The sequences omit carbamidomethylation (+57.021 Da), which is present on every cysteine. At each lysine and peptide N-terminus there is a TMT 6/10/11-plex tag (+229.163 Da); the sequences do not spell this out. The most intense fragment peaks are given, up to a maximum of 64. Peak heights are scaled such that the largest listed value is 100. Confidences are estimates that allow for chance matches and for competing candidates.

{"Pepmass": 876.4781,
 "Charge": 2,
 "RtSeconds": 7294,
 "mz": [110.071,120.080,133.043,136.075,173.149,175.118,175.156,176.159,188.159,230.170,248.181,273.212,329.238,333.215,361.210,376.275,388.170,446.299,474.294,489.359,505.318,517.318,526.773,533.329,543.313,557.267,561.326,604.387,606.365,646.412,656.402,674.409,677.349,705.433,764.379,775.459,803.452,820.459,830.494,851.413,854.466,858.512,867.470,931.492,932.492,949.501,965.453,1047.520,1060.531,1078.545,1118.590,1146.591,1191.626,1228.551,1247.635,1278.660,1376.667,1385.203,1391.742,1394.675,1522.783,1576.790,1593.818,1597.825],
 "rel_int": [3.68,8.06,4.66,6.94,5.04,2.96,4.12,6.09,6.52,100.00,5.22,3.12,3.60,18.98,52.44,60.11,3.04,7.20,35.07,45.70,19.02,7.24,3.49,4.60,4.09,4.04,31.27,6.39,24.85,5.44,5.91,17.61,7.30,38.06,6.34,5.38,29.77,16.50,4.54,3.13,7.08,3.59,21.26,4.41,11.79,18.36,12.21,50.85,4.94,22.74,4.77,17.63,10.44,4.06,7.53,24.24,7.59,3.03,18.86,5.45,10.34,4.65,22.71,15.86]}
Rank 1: MLSLEEDVTEK
Chance of being right: 99%
PTMs: only the fixed ones | Molecular formula: C70[13C]8H132N14[15N]2O26S | Theoretical neutral mass: 1750.9428 Da | Precursor mass error: -0.7 ppm | Share of listed intensity explained: 74% | From protein: Major facilitator superfamily (MFS) profile domain-containing protein (SLC22A1, A0ABI7ZIQ9) | Protein's organism: Felis catus | Precursor neutral mass: 1750.942 Da
Assigned peaks:
* 230.170 = whole tag
* 376.275 = y(1)
* 361.210 = b(1)
* 1047.520 = b(7)
* 705.433 = y(4)
* 474.294 = b(2)
* 561.326 = b(3)
* 803.452 = b(5)
* 606.365 = y(3)
* 1278.660 = y(9)
* 1078.545 = y(7)
* 867.470 = p-H2O++
* 505.318 = y(2)
* 333.215 = a(1)
* 1391.742 = y(10)
* 949.501 = y(6)
* 1146.591 = b(8)
* 674.409 = b(4)
* 820.459 = y(5)
* 932.492 = b(6)
* 1191.626 = y(8)
* 1376.667 = b(10)
* 1247.635 = b(9)
* 446.299 = a(2)
* 656.402 = b(4)-H2O
* 646.412 = a(4)
* 775.459 = a(5)
* 1060.531 = y(7)-H2O
* 1118.590 = a(8)
* 533.329 = a(3)
* 931.492 = y(6)-H2O
* 543.313 = b(3)-H2O

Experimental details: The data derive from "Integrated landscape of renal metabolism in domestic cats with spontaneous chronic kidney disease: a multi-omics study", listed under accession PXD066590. The sample under study is from Felis catus. Sample conditions: material: kidney cortex. Proteins were subjected to digestion with trypsin. The data come from Orbitrap Fusion Lumos.